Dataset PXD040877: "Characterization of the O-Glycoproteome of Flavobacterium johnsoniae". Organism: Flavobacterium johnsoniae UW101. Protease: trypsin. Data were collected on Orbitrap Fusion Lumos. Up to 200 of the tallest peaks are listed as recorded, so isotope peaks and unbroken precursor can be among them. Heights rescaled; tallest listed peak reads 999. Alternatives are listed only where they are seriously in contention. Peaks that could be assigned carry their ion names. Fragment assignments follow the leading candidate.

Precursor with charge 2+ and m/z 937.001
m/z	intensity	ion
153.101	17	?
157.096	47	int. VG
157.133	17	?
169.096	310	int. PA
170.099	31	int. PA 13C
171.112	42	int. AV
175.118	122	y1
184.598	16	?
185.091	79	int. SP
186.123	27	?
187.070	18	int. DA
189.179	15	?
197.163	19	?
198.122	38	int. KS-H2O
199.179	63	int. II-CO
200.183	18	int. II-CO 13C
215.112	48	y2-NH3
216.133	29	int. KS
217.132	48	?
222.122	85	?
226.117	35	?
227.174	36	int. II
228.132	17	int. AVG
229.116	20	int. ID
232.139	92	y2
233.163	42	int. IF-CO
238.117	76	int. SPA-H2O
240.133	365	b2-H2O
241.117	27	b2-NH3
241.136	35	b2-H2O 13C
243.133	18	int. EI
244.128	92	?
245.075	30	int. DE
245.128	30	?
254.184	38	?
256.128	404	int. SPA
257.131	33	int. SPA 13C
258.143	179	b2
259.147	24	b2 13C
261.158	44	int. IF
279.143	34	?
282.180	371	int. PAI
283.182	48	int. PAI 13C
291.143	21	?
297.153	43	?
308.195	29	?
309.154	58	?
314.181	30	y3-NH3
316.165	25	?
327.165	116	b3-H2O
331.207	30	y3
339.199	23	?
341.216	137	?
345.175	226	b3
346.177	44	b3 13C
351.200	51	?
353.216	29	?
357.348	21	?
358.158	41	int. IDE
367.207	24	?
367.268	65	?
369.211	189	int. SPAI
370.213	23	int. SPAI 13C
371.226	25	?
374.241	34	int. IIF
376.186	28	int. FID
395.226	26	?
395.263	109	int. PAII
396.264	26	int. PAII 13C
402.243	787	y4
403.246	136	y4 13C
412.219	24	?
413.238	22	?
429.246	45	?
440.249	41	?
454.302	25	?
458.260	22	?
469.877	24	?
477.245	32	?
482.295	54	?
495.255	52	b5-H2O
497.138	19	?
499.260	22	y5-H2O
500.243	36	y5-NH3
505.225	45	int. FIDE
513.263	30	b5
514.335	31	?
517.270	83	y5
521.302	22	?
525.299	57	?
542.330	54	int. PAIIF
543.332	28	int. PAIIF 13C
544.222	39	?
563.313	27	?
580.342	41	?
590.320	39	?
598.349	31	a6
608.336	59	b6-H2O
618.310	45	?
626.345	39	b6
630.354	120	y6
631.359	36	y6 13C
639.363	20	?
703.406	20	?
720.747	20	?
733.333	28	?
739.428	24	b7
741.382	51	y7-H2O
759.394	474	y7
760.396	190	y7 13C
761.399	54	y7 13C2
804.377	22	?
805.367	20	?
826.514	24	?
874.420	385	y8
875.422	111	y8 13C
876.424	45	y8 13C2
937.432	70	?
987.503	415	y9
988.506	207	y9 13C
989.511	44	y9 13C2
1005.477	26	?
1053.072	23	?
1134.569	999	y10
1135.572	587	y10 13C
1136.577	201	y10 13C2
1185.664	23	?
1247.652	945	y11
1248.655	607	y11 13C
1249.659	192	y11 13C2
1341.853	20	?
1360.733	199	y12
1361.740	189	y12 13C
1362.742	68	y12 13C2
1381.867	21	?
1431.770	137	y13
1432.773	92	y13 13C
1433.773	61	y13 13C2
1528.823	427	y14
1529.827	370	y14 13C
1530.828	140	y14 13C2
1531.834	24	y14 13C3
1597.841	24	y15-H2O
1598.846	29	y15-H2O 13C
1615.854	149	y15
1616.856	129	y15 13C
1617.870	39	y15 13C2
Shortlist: {"EKSPAIIFIDEIDAVGR": 0.99}
Modifications: none
Chemical formula: C84H137N21O27
Calculated mass: 1871.9993 Da
Backbone bonds with an ion: 15 of 16
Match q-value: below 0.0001
Protein: ATP-dependent zinc metalloprotease FtsH (ftsH, A5FGN4)
Species: Flavobacterium johnsoniae